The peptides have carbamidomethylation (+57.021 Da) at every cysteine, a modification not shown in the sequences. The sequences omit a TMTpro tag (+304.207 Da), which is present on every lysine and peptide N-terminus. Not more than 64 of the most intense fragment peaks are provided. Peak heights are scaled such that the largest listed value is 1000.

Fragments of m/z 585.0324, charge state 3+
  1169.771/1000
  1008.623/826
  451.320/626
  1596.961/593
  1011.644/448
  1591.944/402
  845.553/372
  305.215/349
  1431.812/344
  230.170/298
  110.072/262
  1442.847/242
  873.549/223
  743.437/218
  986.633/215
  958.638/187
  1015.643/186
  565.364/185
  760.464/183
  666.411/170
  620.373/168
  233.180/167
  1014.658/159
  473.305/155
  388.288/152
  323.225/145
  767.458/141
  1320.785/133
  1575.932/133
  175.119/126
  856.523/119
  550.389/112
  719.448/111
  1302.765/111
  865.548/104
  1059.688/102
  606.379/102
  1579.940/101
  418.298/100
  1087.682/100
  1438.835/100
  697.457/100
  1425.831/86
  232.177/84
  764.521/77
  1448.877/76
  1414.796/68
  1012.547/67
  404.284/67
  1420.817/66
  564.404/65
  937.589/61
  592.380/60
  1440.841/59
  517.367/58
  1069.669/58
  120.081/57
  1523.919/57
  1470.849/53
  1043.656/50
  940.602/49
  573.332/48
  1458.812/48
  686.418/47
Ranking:
  REIGILTTNK, high, 99%
Modified residues: only the fixed ones
Molecular formula: C65[13C]14H139N17[15N]4O22
Intensity explained: 30%
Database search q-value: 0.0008
Order not shown by the fragments: R1-G4
Ion assignments: 305.215 is whole tag, 451.320 is y(1)+, 565.364 is y(2)+, 573.332 is b(2)-NH3+, 666.411 is y(3)+, 686.418 is b(3)-NH3+, 743.437 is b(4)-NH3+, 760.464 is b(4)+, 767.458 is y(4)+, 845.553 is a(5)+, 856.523 is b(5)-NH3+, 873.549 is b(5)+, 958.638 is a(6)+, 986.633 is b(6)+, 1059.688 is a(7)+, 1069.669 is b(7)-H2O+, 1087.682 is b(7)+, 1302.765 is b(9)+

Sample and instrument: The sample was obtained from Python bivittatus. Experimental condition: material: heart ventricle tissue; mixed: pooled feeding timepoints (TMT multiplex). Proteins were proteolysed with trypsin. Measurements were performed with Q Exactive HF-X as the instrument. Fragment peaks have been charge-reduced to 1+ wherever their charge could be determined.